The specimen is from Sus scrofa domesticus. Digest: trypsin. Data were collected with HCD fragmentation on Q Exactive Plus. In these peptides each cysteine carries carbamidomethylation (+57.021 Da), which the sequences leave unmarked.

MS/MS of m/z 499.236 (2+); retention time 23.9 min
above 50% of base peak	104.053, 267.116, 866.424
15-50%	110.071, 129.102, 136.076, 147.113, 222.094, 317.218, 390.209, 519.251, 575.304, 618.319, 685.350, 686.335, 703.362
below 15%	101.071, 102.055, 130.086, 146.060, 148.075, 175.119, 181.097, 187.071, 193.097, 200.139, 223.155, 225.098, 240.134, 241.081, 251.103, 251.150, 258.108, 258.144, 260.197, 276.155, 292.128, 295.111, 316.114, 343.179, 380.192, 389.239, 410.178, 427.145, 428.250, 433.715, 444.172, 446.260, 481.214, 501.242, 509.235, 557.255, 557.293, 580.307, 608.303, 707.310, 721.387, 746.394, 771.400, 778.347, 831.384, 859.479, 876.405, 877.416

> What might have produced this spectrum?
{"MYQEEGLK": "confident"}

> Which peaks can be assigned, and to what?
- 101.071: imm. Q
- 102.055: imm. E
- 104.053: imm. M
- 129.102: y1-H2O+
- 130.086: y1-NH3+
- 136.076: imm. Y
- 147.113: y1+
- 187.071: internal EG
- 258.108: internal QE
- 260.197: y2+
- 267.116: a2+
- 292.128: internal YQ
- 295.111: b2+
- 316.114: internal EEG
- 317.218: y3+
- 343.179: y6-H2O++
- 428.250: y4-H2O+
- 433.715: y7++
- 444.172: internal QEEG
- 446.260: y4+
- 557.293: y5-H2O+
- 575.304: y5+
- 685.350: y6-H2O+
- 686.335: y6-NH3+
- 703.362: y6+
- 866.424: y7+

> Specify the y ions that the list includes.
y1, y2, y3, y4, y5, y6 and y7.